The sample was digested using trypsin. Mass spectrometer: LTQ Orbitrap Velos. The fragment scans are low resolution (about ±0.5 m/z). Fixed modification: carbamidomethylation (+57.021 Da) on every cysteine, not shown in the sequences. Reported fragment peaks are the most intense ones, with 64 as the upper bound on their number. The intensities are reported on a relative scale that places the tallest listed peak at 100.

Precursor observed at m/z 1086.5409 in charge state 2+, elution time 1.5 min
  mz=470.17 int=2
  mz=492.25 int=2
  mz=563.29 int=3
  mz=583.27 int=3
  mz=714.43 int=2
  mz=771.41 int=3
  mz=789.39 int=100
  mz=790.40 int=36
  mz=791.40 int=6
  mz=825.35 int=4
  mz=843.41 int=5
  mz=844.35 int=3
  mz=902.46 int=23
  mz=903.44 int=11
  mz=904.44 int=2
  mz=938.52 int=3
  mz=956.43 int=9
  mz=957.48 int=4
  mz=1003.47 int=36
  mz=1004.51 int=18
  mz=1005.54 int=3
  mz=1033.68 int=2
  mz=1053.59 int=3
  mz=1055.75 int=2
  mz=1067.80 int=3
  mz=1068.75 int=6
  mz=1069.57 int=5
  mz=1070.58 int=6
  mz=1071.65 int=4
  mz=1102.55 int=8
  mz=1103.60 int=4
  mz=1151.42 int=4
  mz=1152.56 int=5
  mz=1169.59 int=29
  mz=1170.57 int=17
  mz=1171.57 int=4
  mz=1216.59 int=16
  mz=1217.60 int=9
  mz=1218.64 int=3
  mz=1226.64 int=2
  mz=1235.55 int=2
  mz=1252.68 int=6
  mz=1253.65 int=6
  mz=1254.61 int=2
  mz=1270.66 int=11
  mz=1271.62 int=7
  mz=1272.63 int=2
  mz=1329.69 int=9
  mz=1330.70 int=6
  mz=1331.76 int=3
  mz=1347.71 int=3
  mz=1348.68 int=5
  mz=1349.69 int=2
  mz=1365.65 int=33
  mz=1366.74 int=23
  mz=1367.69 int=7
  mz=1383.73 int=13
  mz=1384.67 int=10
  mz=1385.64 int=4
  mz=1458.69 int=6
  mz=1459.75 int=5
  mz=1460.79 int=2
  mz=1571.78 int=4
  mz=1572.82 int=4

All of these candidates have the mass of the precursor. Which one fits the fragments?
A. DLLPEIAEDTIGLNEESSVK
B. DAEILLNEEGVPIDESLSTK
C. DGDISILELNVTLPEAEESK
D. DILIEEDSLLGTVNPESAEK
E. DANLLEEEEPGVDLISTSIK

Candidate C: DGDISILELNVTLPEAEESK. The matched b and y ions number 0 for A, 0 for B, 17 for C, 2 for D and 0 for E.

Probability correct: 99%
Peak annotations:
789.39	y7
1003.47	y9
790.40	y7 isotope
1365.65	b13-H2O
1169.59	b11
902.46	y8
1004.51	y9 isotope
1170.57	b11 isotope
1216.59	y11
1383.73	b13
1270.66	b12
903.44	y8 isotope
1384.67	b13 isotope
956.43	b9
1217.60	y11 isotope
1329.69	y12
1102.55	y10
1271.62	b12 isotope
1070.58	b10
1253.65	b12-NH3
1330.70	y12 isotope
1252.68	b12-H2O
1458.69	y13
843.41	b8
1152.56	b11-NH3
1459.75	y13 isotope
1572.82	y14 isotope
957.48	b9 isotope
1571.78	y14
825.35	b8-H2O
1071.65	b10 isotope
1103.60	y10 isotope
938.52	b9-H2O
771.41	y7-H2O
563.29	y5
583.27	b6-H2O
1053.59	b10-NH3
844.35	b8 isotope
714.43	b7
1254.61	b12-NH3 isotope
492.25	y4
470.17	b5-H2O